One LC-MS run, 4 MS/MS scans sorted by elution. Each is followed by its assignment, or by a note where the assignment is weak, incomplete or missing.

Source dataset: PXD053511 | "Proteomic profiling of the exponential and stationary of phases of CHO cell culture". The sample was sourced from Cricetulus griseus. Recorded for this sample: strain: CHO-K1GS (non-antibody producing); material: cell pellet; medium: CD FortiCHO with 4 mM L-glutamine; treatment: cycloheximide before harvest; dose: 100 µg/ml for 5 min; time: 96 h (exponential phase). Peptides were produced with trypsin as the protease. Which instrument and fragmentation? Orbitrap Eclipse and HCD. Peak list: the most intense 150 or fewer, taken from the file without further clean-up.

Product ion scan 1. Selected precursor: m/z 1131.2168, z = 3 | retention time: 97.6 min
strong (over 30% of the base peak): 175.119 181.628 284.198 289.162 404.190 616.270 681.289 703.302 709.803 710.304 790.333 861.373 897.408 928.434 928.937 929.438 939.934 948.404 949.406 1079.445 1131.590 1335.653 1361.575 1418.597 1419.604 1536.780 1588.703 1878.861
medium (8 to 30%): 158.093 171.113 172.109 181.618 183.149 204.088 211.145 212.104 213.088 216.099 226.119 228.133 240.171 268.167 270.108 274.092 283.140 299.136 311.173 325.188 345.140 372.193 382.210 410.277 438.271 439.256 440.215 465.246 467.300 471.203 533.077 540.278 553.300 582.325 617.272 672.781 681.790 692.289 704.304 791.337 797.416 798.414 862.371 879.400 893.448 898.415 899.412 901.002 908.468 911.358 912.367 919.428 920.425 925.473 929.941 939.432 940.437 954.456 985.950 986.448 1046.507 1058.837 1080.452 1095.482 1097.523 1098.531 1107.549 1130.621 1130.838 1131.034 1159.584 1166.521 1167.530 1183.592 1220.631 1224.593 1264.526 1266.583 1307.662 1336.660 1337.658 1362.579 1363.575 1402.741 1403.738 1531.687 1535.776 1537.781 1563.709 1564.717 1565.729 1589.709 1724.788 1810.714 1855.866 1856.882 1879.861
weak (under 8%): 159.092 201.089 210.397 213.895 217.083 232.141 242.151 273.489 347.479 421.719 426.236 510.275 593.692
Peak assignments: 175.12 y1; 232.14 y2; 289.16 y3; 404.19 y4; 616.27 y6; 703.30 y7; 790.33 y8; 861.37 y9; 948.40 y10; 1079.45 y11; 1264.53 y13; 1361.58 y14; 681.29 y14^2; 1418.60 y15; 709.80 y15^2; 1531.69 y16; 1588.70 y17; 1855.87 y20; 928.43 y20^2; 985.95 y21^2; 426.24 b5; 582.33 b7; 797.42 b10; 925.47 b12; 1097.52 b14; 1307.66 b16; 1535.78 b18; 158.09 y1-17; 672.78 y14-17^2; 919.43 y20-18^2; 465.25 b6-18; 1402.74 b17-18; 171.11 internal-GL; 183.15 internal-LP-28; 211.15 internal-LP; 212.10 internal-GPG; 213.09 internal-DP; 216.10 internal-GGT; 226.12 internal-PGA; 228.13 internal-AGV; 268.17 internal-LPG; 270.11 internal-GDP; 283.14 internal-PGQ; 284.20 internal-LGL; 325.19 internal-PGLG; 382.21 internal-PGAGV; 438.27 internal-PGLGL; 439.26 internal-DPLL; 617.27 y6 iso1; 681.79 y14^2 iso1; 704.30 y7 iso1; 710.30 y15^2 iso1; 791.34 y8 iso1; 798.41 b10 iso1; 862.37 y9 iso1; 928.94 y20^2 iso1; 929.44 y20^2 iso2; 929.94 y20^2 iso3; 949.41 y10 iso1; 986.45 y21^2 iso1; 1080.45 y11 iso1; 1098.53 b14 iso1; 1362.58 y14 iso1; 1363.58 y14 iso2; 1403.74 b17-18 iso1; 1419.60 y15 iso1; 1536.78 b18 iso1; 1537.78 b18 iso2; 1589.71 y17 iso1; 1856.88 y20 iso1
Proposed sequence: SLPGAGVGGTGAGDPLLDPGLGLGPGQMSASSPDDGGR as its M+1 isotope
Conf.: almost certain, 99%
Monoisotopic mass: 3389.6158 Da
Bonds covered: 23 of 37
Species: Cricetulus griseus
Order not fixed by the main ion series: S1-A5, G6-V7, G8-T10, G11-A12, G13-D14, P15-L16, P19-L21, G26-Q27, P33-D34

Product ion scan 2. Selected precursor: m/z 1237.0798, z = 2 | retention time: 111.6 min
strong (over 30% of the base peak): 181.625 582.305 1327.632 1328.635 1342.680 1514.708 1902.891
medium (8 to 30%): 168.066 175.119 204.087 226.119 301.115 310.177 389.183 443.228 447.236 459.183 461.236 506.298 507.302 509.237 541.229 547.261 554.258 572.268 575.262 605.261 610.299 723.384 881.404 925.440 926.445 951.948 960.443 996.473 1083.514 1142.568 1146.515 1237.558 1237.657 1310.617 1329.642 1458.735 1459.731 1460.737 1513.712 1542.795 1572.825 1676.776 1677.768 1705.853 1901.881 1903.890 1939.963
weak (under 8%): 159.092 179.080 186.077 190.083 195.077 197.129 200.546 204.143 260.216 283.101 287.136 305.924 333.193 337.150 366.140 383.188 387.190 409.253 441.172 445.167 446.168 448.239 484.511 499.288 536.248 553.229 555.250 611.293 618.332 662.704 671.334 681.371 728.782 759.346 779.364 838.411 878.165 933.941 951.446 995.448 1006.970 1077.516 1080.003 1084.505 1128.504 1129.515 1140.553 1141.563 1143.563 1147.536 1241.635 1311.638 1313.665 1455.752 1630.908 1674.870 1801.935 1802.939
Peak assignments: 333.19 y2; 447.24 y3; 610.30 y4; 723.38 y5; 838.41 y6; 925.44 y7; 996.47 y8; 1083.51 y9; 1327.63 y11; 1513.71 y12; 1676.78 y13; 1901.88 y15; 951.45 y15^2; 387.19 b4; 572.27 b6; 960.44 b9; 1146.52 b10; 1310.62 y11-17; 1006.97 y16-17^2; 554.26 b6-18; 779.36 b8-18; 1128.50 b10-18; 301.12 internal-N[Deamidated]GQ; 389.18 internal-PQY; 575.26 internal-PQYW; 605.26 internal-PFSASD; 159.09 immonium W; 448.24 y3 iso1; 926.45 y7 iso1; 951.95 y15^2 iso1; 1129.52 b10-18 iso1; 1328.64 y11 iso1; 1329.64 y11 iso2; 1514.71 y12 iso1; 1677.77 y13 iso1; 1902.89 y15 iso1; 1903.89 y15 iso2
Proposed sequence: TGLN[Deamidated]GQPQYWPFSASDLYNWK
Conf.: almost certain, 98%
Monoisotopic mass: 2472.1386 Da
Bonds covered: 13 of 20
Order not fixed by the main ion series: T1-N4, G5-Q6, P7-Q8, P11-F12, W20-K21

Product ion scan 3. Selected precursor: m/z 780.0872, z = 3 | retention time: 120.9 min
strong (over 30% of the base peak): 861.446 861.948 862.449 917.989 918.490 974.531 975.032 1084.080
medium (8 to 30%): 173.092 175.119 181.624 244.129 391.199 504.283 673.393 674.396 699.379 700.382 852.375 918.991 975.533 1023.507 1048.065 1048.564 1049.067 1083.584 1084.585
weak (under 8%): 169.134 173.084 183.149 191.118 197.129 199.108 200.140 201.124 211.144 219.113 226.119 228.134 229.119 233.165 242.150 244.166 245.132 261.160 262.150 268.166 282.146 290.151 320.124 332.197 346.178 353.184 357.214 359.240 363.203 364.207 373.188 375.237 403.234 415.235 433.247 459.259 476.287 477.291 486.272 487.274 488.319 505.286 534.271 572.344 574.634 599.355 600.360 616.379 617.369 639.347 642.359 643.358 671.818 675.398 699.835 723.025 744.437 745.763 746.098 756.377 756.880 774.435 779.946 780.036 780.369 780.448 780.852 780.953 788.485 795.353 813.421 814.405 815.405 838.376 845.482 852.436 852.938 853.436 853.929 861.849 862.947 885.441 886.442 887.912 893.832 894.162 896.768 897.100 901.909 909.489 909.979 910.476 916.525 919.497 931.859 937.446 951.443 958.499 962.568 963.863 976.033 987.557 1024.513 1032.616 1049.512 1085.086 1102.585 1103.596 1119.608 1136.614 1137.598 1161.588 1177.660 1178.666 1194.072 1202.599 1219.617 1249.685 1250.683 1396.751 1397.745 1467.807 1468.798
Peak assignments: no assignments
Proposed sequence: no reliable match

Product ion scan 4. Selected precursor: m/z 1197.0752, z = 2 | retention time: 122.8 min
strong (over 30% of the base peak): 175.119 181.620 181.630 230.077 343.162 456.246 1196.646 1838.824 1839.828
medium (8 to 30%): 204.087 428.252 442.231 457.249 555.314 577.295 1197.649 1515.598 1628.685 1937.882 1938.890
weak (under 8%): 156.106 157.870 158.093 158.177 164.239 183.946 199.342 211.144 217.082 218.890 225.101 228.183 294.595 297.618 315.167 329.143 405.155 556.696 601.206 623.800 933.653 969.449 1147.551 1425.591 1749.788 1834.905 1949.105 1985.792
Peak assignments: 601.21 y6; 1515.60 y14; 1628.69 y15; 1838.82 y17; 1937.88 y18; 230.08 b2; 343.16 b3; 456.25 b4; 555.31 b5; 315.17 a3; 428.25 a4; 211.14 internal-PI; 217.08 internal-SE; 457.25 b4 iso1; 1839.83 y17 iso1; 1938.89 y18 iso1
Proposed sequence: DNLIVPILEEEVQNSVSGESEA plus a sodium ion in place of a proton (+21.982 Da), site not determined
Conf.: about even, 40%
Competing matches: something else (about even, 60%)